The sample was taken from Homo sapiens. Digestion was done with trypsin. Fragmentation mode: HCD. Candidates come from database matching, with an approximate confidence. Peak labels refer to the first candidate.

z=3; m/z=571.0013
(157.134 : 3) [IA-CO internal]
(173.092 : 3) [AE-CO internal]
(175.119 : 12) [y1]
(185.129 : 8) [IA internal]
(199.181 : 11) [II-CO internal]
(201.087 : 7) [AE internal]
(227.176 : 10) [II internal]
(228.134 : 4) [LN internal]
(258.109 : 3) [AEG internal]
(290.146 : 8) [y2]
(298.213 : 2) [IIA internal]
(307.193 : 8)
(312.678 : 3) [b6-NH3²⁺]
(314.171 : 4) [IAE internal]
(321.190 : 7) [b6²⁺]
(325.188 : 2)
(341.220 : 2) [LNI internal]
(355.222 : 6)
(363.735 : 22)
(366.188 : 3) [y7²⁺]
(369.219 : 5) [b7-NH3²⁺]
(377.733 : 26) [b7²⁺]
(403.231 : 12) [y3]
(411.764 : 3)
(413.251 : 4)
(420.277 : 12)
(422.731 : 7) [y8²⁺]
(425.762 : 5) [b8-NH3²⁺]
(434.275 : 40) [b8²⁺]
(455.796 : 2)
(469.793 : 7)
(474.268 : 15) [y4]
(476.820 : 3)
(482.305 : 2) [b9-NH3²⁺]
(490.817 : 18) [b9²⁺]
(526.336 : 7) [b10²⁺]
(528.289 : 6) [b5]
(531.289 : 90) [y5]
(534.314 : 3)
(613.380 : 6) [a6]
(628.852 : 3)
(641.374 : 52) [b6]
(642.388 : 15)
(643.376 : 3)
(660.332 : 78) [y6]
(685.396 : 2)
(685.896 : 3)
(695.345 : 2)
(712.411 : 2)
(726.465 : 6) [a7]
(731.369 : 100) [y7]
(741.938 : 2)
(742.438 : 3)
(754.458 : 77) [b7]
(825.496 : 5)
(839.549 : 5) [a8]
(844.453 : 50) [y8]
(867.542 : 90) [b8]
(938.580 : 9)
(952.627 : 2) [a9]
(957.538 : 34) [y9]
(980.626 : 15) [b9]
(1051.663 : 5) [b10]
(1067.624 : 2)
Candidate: GSRLNIIIIAEGAIDR
Probability correct: 0.99
Other contenders: none in contention
Calculated monoisotopic mass: 1709.9788 Da; Precursor mass error: +1.9 ppm; Source protein: ATP-dependent 6-phosphofructokinase, liver type (PFKL, P17858); Position in protein: 254-269; Taxon: Homo sapiens; Neutral mass: 1709.982 Da; Stretches of unproven order: G1-N5